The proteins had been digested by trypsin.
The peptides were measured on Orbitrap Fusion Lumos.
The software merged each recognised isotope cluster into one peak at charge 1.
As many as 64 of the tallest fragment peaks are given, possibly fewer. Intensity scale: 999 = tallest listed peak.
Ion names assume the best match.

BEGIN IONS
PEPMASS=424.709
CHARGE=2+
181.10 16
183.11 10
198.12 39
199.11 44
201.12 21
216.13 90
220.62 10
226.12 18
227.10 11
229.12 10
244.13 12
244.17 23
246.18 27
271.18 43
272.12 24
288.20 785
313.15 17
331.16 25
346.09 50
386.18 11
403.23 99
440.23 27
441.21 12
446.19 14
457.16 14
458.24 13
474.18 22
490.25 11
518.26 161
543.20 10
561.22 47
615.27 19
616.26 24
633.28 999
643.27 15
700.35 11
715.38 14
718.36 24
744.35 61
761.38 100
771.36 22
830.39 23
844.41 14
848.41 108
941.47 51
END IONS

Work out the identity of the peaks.
288.20 -> y2, 403.23 -> y3, 518.26 -> y4, 633.28 -> y5, 761.38 -> y6, 216.13 -> b2, 331.16 -> b3, 446.19 -> b4, 561.22 -> b5, 271.18 -> y2-NH3, 615.27 -> y5-H2O, 616.26 -> y5-NH3, 744.35 -> y6-NH3, 198.12 -> b2-H2O, 199.11 -> b2-NH3, 313.15 -> b3-H2O, 543.20 -> b5-H2O, 848.41 -> prec, 201.12 -> DL-CO internal, 229.12 -> DL internal, 244.13 -> KD internal, 346.09 -> DDD internal, 474.18 -> KDDD internal

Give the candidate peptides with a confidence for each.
{"SKDDDLR": 0.99}